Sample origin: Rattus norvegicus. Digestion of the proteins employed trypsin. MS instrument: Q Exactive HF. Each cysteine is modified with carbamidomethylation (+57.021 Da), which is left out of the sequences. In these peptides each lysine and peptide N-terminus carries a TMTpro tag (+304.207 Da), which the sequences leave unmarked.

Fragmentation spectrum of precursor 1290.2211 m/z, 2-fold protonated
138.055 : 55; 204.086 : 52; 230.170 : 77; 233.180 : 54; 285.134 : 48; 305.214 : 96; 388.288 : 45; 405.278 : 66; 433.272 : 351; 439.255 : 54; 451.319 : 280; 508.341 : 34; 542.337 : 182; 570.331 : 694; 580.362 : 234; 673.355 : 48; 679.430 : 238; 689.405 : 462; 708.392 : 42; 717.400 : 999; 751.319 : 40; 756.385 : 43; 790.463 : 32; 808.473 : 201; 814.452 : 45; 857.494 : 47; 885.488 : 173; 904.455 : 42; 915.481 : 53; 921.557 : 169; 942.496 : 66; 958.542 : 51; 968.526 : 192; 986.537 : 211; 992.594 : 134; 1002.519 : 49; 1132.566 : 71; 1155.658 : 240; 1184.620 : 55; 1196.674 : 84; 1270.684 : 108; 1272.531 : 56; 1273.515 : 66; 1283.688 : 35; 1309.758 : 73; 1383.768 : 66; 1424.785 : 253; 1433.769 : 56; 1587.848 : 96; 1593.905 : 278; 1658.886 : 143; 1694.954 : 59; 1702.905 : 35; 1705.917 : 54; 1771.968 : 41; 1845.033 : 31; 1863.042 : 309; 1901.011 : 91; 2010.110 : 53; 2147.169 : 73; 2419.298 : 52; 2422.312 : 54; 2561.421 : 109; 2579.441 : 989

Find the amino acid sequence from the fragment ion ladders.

With a charge of 2+, the precursor at m/z 1290.2211 amounts to 2578.428 Da as a neutral molecule.

We read the y series from the C-terminus, starting from water plus a proton (19.018):
y1 451.319: +432.301 = K(+304.21)
y2 580.362: +129.043 = E
y3 679.430: +99.068 = V
y4 808.473: +129.043 = E
y5 921.557: +113.084 = L/I
y6 992.594: +71.037 = A
y7 1155.658: +163.064 = Y
y8 1270.684: +115.026 = D
y9 1383.768: +113.084 = L/I
y11 1593.905: +210.137 = a gap (could be L/I + P, in either order)
y12 1694.954: +101.049 = T
y14 1863.042: +168.088 = a gap (could be A + P, in either order)
y15 2010.110: +147.068 = F
y16 2147.169: +137.059 = H
Remaining mass between the last y ion and MH+: 432.27 = Q with the terminal +304.21

Beginning at a proton (1.007), read the b ions from the N-terminus:
b1 433.272: +432.265 = Q with the terminal +304.21
b2 570.331: +137.059 = H
b3 717.400: +147.069 = F
b4 814.452: +97.052 = P
b5 885.488: +71.036 = A
b6 986.537: +101.049 = T
b8 1196.674: +210.137 = a gap (could be L/I + P, in either order)
b9 1309.758: +113.084 = L/I
b10 1424.785: +115.027 = D
b11 1587.848: +163.063 = Y
b12 1658.886: +71.038 = A
b13 1771.968: +113.082 = L/I
b14 1901.011: +129.043 = E
From the end of the b ladder to the whole peptide (MH+, less water): 660.41 = a gap that this step does not resolve

Together the steps give QHFPAT[210.137 Da]LDYALEVEK, with each open stretch written as its mass. I and L are not distinguished.

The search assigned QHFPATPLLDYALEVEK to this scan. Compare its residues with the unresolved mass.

210.137 = PL (calculated 210.137)
Calculated mass 2578.429 Da; observed 2578.428 Da.

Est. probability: 99%
Ions assigned:
285.134,HF internal
305.214,tag ion
405.278,a1
433.272,b1
439.255,PLLD internal
451.319,y1
542.337,a2
570.331,b2
580.362,y2
673.355,PLLDYA internal
679.430,y3
689.405,a3
717.400,b3
790.463,y4-H2O
808.473,y4
814.452,b4
857.494,a5
885.488,b5
921.557,y5
942.496,b14-NH3^2
958.542,a6
968.526,b6-H2O
986.537,b6
992.594,y6
1155.658,y7
1196.674,b8
1270.684,y8
1309.758,b9
1383.768,y9
1424.785,b10
1587.848,b11
1593.905,y11
1658.886,b12
1694.954,y12
1771.968,b13
1845.033,y14-H2O
1863.042,y14
1901.011,b14
2010.110,y15
2147.169,y16
2579.441,prec